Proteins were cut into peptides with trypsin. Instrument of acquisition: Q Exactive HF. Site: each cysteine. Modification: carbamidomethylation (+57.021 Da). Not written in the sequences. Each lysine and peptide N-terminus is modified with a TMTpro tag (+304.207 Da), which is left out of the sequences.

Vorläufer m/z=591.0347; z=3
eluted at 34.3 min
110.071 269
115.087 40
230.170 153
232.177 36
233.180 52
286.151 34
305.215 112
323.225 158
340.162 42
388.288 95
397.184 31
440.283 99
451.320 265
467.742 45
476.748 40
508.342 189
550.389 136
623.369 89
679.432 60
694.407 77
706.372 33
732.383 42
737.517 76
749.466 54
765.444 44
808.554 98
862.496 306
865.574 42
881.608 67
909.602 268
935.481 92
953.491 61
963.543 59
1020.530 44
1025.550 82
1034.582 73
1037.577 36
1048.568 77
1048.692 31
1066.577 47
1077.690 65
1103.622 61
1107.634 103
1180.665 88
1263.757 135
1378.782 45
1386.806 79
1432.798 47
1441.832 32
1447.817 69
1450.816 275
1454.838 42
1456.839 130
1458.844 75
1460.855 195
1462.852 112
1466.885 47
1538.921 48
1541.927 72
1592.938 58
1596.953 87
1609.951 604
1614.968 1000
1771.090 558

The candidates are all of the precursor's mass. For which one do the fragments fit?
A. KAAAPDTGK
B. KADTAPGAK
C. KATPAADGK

The answer is KATPAADGK, option C. Counting the matched b and y ions gives 7 for A, 5 for B and 13 for C.

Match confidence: secure, 99%
What each peak is: 305.215 (tag ion); 451.320 (y1); 508.342 (y2); 623.369 (y3); 694.407 (y4); 737.517 (b1); 765.444 (y5); 808.554 (b2); 862.496 (y6); 881.608 (a3); 909.602 (b3); 963.543 (y7); 1034.582 (y8); 1077.690 (b5); 1263.757 (b7); 1771.090 (precursor)